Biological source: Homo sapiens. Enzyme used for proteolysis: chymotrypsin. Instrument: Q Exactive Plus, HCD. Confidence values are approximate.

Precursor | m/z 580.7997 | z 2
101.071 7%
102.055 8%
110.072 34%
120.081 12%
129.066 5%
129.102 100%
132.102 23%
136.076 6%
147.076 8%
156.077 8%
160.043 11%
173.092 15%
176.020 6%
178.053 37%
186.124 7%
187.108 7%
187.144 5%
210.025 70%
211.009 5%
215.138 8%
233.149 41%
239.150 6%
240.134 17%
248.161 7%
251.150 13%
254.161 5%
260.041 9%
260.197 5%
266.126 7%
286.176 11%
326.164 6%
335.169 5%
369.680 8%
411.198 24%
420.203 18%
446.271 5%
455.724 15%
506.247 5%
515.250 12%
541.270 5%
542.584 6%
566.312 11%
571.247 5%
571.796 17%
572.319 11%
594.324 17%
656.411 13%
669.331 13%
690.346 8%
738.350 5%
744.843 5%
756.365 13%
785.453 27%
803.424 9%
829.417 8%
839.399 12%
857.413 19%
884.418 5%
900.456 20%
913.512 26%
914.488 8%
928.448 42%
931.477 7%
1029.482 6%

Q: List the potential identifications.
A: RPEGTQSTATL (very strong, 99%)

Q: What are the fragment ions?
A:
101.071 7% immonium Q
102.055 8% immonium E
110.072 34% n/a
120.081 12% n/a
129.066 5% n/a
129.102 100% n/a
132.102 23% y1
136.076 6% n/a
147.076 8% n/a
156.077 8% n/a
160.043 11% n/a
173.092 15% n/a
176.020 6% n/a
178.053 37% n/a
186.124 7% n/a
187.108 7% n/a
187.144 5% n/a
210.025 70% n/a
211.009 5% n/a
215.138 8% y2-H2O
233.149 41% y2
239.150 6% n/a
240.134 17% n/a
248.161 7% n/a
251.150 13% n/a
254.161 5% b2
260.041 9% n/a
260.197 5% n/a
266.126 7% n/a
286.176 11% y3-H2O
326.164 6% b6-H2O++
335.169 5% b6++
369.680 8% b7-H2O++
411.198 24% n/a
420.203 18% b8-H2O++
446.271 5% n/a
455.724 15% b9-H2O++
506.247 5% b10-H2O++
515.250 12% b10++
541.270 5% b5
542.584 6% n/a
566.312 11% n/a
571.247 5% n/a
571.796 17% prec-H2O++
572.319 11% n/a
594.324 17% n/a
656.411 13% n/a
669.331 13% b6
690.346 8% n/a
738.350 5% b7-H2O
744.843 5% n/a
756.365 13% b7
785.453 27% n/a
803.424 9% n/a
829.417 8% a8
839.399 12% b8-H2O
857.413 19% b8
884.418 5% n/a
900.456 20% a9
913.512 26% n/a
914.488 8% n/a
928.448 42% b9
931.477 7% n/a
1029.482 6% b10

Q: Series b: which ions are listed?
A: b2, b5, b6, b7, b8, b9 and b10.

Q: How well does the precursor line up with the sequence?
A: The deviation from the calculated m/z of 580.7989 is +1.3 ppm.

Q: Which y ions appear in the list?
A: y1 and y2.

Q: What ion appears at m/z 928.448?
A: You are looking at b9 at m/z 928.448, which corresponds to the first 9 residues (RPEGTQSTA), charge 1+.